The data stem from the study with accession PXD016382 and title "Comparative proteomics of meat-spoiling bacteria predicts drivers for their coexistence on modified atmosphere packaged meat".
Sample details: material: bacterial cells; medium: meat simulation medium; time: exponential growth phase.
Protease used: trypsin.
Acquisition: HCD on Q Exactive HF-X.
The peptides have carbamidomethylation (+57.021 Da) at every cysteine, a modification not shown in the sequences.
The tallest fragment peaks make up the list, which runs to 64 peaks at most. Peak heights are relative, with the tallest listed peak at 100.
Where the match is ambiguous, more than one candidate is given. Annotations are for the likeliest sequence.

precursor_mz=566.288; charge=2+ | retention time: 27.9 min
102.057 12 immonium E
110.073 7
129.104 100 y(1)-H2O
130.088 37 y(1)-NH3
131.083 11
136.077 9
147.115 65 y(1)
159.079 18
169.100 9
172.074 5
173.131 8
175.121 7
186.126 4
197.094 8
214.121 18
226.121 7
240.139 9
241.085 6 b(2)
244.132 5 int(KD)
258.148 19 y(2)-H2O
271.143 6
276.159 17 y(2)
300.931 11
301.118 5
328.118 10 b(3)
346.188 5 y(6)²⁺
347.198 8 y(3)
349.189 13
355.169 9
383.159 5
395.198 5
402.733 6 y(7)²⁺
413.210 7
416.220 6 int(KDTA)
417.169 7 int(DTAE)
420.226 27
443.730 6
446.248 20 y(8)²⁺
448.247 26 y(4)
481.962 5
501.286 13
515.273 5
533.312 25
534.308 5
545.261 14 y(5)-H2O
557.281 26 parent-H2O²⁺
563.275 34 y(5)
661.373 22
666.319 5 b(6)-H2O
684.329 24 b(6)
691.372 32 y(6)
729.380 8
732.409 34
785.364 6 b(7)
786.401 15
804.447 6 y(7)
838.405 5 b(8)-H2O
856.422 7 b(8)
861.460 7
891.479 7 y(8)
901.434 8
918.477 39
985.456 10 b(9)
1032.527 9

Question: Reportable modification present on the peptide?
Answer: Yes. Modification entry: cyclisation to pyroglutamate on the N-terminus.

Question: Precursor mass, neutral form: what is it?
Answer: From (m/z − 1.00728) × 2 we get 1130.561 Da.

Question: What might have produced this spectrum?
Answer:
- [-17.0265]-QESLKDTAEK, 99%

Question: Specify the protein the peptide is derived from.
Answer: 3D domain-containing protein (RAK27_02780, A0AAW9JVB1, Carnobacterium maltaromaticum), residues 75 to 84.

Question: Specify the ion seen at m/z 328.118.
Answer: That's b(3) at m/z 328.118, in other words the first 3 residues (QES), charge 1+.